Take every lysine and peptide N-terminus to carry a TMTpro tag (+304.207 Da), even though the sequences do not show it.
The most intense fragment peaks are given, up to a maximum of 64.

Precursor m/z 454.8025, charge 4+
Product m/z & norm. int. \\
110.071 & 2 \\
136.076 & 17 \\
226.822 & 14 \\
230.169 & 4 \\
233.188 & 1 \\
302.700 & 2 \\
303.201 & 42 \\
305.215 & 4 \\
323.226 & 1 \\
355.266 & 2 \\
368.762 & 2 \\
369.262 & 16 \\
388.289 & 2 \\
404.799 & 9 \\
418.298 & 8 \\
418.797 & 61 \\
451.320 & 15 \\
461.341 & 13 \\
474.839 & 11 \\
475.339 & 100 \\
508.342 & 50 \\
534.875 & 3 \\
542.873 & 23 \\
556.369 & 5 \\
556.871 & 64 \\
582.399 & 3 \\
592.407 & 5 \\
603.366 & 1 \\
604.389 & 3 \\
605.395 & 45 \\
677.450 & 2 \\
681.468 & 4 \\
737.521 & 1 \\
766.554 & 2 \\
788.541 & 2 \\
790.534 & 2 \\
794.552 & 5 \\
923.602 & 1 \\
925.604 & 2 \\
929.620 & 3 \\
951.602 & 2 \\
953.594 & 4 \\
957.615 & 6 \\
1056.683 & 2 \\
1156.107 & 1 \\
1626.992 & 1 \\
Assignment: KVIYVPGK, very strong
Mods: only the fixed ones | Matched intensity: 73% | Observed mass: 1815.181 Da | Order taken from the database: none
Fragment ions: y1 (451.320) | y2 (508.342) | y3 (605.395) | y3²⁺ (303.201) | b1 (737.521) | b1²⁺ (369.262) | b2²⁺ (418.797) | b3²⁺ (475.339) | b4²⁺ (556.871) | Y immonium (136.076) | whole tag (305.215)

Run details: Proteins were digested with trypsin. Tandem mass spectra were obtained on Orbitrap Fusion Lumos.